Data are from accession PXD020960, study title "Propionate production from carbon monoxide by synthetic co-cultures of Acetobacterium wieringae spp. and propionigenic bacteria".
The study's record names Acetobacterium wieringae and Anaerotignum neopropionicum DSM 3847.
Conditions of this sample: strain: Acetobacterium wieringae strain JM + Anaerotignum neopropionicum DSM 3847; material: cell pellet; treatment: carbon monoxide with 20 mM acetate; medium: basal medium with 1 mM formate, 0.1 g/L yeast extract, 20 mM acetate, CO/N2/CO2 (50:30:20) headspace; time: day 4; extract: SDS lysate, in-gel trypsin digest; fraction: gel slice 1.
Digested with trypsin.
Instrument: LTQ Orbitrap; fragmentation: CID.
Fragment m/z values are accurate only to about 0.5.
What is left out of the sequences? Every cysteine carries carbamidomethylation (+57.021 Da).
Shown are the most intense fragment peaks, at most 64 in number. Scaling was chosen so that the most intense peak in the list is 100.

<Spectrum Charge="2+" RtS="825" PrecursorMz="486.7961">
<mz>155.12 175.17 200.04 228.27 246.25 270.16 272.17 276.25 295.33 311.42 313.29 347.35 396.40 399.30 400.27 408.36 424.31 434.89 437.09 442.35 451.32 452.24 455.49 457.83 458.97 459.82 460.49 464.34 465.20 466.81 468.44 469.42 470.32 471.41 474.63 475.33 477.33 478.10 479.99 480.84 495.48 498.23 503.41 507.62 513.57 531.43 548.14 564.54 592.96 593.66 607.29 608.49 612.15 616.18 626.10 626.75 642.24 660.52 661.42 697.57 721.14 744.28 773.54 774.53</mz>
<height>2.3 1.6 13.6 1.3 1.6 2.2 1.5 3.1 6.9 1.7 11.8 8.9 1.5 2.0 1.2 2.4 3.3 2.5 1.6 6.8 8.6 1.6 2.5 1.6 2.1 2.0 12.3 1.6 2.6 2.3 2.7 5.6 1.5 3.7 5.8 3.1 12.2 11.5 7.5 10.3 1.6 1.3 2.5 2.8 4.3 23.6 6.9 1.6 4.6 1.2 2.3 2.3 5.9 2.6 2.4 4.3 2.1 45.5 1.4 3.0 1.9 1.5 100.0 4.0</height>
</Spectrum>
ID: AKIEAIATR (0.99)
Elemental formula: C42H77N13O13 | Precursor mass error: +1.3 ppm | Bonds covered: 7 of 8 | Observed mass: 971.578 Da
Peaks accounted for: 200.04 is b2, 276.25 is y2, 295.33 is b3-18, 313.29 is b3, 347.35 is y3, 424.31 is b4-18, 451.32 is y8^2+, 460.49 is y4, 531.43 is y5, 608.49 is b6-18, 660.52 is y6, 661.42 is y6 M+1, 697.57 is b7, 773.54 is y7, 774.53 is y7 M+1